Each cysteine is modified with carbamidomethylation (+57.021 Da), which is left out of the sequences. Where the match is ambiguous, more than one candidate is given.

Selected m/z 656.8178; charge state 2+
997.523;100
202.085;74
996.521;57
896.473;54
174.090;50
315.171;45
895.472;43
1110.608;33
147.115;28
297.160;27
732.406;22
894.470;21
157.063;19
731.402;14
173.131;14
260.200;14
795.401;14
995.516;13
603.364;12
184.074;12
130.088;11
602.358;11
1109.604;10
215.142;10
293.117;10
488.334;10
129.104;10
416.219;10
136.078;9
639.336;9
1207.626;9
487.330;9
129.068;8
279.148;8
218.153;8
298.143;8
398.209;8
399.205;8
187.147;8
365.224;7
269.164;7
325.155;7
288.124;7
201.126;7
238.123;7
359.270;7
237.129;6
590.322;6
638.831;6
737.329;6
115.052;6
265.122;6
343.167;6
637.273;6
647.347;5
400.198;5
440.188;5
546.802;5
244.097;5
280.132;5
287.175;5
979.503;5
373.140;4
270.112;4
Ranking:
#1 ESAMVN[Deamidated]GYELAK [more likely than not]
Measured neutral mass: 1311.621 Da
Assignments: 147.115 -> y(1), 218.153 -> y(2), 795.401 -> y(7), 894.470 -> y(8), 288.124 -> b(3), 129.104 -> y(1)-H2O, 130.088 -> y(1)-NH3, 201.126 -> y(2)-NH3, 270.112 -> b(3)-H2O, 136.078 -> Imm-Y

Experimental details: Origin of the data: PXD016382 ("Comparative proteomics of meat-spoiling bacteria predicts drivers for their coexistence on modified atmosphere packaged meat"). Recorded for this sample: material: bacterial cells; medium: meat simulation medium; time: exponential growth phase. Protease: trypsin. Spectra were recorded on Q Exactive HF-X using HCD fragmentation.